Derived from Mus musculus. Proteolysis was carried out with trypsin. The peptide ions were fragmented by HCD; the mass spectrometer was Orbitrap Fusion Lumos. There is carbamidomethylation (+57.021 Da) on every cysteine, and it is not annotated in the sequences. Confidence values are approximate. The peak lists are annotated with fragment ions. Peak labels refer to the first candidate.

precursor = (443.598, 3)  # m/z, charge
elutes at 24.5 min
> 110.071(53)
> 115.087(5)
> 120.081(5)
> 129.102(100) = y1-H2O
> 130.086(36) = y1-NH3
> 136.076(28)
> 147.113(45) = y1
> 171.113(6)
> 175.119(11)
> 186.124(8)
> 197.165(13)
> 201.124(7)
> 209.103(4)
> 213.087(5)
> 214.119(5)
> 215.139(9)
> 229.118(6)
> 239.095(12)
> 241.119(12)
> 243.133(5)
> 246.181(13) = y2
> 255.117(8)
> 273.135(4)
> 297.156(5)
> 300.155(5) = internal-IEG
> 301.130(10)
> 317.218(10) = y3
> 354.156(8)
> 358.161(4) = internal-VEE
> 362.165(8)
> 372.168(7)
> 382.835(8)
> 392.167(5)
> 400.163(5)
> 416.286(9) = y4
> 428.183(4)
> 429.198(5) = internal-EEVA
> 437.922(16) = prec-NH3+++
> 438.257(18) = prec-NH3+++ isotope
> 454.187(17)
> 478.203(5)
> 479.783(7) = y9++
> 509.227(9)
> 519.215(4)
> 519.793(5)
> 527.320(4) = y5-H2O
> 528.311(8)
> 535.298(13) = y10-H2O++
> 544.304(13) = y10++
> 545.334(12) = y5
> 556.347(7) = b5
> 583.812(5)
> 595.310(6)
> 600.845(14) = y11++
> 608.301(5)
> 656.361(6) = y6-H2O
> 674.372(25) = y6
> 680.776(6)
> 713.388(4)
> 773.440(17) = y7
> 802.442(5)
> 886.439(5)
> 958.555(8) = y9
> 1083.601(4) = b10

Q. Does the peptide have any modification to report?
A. Negative.

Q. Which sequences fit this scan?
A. KIEGKVEEVAVK
Match confidence: near certain, 99%

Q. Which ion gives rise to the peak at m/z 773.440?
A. The annotation at m/z 773.440 is y7, which stands for the last 7 residues (VEEVAVK), charge 1+.

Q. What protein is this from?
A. Neurofilament medium polypeptide (Nefm, P08553), residues 581 to 592.

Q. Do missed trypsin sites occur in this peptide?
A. 2 missed: after K1 and K5.

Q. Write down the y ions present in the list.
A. y1, y2, y3, y4, y5, y6, y7, y9, y10 and y11.